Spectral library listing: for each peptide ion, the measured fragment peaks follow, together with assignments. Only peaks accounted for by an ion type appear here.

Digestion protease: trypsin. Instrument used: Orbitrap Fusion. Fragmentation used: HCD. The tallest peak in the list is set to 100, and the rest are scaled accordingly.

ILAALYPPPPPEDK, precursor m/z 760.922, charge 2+
    129.102[6%] y1-H2O
    136.076[7%] imm. Y
    147.113[5%] y1
    157.134[4%] internal-LA-CO
    185.129[8%] internal-LA
    195.113[6%] internal-PP
    199.181[14%] a2
    227.176[17%] b2
    256.166[30%] internal-LAA
    277.155[9%] internal-LY
    298.213[26%] b3
    341.255[14%] a4
    348.192[10%] internal-ALY
    369.250[41%] b4
    419.230[17%] internal-AALY
    438.729[6%] y8^2+
    488.235[9%] y4
    536.237[7%] internal-PPPED
    567.282[7%] y5-H2O
    585.289[38%] y5
    633.288[5%] internal-PPPPED
    664.325[5%] y6-H2O
    682.341[100%] y6
    779.395[64%] y7
    876.448[100%] y8
    1039.511[17%] y9
How sure: 99%